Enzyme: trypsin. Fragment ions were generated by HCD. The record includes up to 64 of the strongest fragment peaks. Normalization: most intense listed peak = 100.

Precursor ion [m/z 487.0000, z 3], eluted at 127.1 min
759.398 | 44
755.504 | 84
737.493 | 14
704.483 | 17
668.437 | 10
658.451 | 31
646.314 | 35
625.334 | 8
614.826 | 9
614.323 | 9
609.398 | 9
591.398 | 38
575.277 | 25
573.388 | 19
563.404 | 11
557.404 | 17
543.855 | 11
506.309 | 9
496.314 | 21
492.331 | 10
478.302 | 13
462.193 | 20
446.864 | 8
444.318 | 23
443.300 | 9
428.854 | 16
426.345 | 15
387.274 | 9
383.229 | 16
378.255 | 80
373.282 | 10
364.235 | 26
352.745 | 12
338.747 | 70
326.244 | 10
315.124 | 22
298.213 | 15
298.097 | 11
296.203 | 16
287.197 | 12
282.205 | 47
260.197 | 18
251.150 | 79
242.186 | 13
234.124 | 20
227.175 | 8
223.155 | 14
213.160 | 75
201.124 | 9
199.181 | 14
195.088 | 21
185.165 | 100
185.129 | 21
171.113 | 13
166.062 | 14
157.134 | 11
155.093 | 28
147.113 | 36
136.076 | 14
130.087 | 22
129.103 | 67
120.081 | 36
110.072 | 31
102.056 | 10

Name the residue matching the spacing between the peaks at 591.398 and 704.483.
The match is leucine or isoleucine (L/I): gap 113.085, residue mass 113.084.

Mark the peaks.
147.113 y1+ +K
260.197 y2+ +L
373.282 y3+ +L
444.318 y4+ +A
557.404 y5+ +L
658.451 y6+ +T
755.504 y7+ +P
378.255 y7++
251.150 b2+ +LH
364.235 b3+ +I
492.331 b4+ +K
591.398 b5+ +V
296.203 b5++
704.483 b6+ +I
352.745 b6++
543.855 b10++
129.103 y1-H2O+
130.087 y1-NH3+
242.186 y2-H2O+
737.493 y7-H2O+
573.388 b5-H2O+
287.197 b5-H2O++
223.155 a2+
563.404 a5+
298.213 int(LAL)
383.229 int(PTLA)
496.314 int(PTLAL)
609.398 int(PTLALL)
110.072 immonium H

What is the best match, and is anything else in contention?
* LHIKVIPTLALLK, 99%

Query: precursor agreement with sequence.
From the calculated m/z, 486.9972, an error of +5.8 ppm follows.

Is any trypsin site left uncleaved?
The sequence shows 1: after K4.

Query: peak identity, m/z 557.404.
The peak at m/z 557.404 comes from y5+, that is, the last 5 residues (LALLK), charge 1+.

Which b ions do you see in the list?
b2, b3, b4, b5, b6 and b10.